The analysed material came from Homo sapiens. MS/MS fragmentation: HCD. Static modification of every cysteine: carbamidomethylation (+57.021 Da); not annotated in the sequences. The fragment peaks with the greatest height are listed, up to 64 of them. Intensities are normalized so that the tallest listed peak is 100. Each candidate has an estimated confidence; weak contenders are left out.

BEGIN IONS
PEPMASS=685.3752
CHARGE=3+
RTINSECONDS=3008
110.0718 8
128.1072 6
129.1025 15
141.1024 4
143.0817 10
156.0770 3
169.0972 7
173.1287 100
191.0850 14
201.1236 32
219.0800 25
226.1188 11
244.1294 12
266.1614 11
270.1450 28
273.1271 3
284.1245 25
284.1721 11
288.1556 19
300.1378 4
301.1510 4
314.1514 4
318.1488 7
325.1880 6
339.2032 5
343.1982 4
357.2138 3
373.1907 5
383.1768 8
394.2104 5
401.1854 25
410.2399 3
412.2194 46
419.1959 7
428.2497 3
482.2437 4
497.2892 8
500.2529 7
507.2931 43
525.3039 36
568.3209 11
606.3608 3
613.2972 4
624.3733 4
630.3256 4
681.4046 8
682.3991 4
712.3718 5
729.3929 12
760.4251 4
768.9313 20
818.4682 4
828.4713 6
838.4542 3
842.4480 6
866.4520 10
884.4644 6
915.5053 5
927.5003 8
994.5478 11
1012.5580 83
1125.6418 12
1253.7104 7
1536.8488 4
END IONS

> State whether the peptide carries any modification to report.
No modification to report.

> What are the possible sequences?
#1 TVSMVPADKLPSFLANVHK | 99%

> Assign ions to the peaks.
immonium H = 110.0718, y1-H2O = 129.1025, internal PA-CO = 141.1024, internal PA = 169.0972, a2 = 173.1287, internal SM-CO = 191.0850, b2 = 201.1236, internal SM = 219.0800, internal DK = 244.1294, y2-H2O = 266.1614, b3-H2O = 270.1450, internal PAD = 284.1245, y2 = 284.1721, b3 = 288.1556, internal VSM-H2O = 300.1378, internal VSM = 318.1488, internal DKL = 357.2138, b4-H2O = 401.1854, internal PADK = 412.2194, b4 = 419.1959, internal ADKL = 428.2497, b5-H2O = 500.2529, internal PADKL = 525.3039, y5 = 568.3209, internal PSFLAN = 630.3256, y6 = 681.4046, y14-NH3++ = 760.4251, y14++ = 768.9313, y15++ = 818.4682, y7 = 828.4713, y8 = 915.5053, y17++ = 927.5003, y9-H2O = 994.5478, y9 = 1012.5580, y10 = 1125.6418, y14 = 1536.8488

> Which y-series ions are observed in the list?
y2, y5, y6, y7, y8, y9, y10, y14, y15 and y17.

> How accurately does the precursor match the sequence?
The calculated m/z is 685.3750, so the error is +0.4 ppm.

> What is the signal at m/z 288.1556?
Ion b3 is the peak at m/z 288.1556: the first 3 residues (TVS), charge 1+.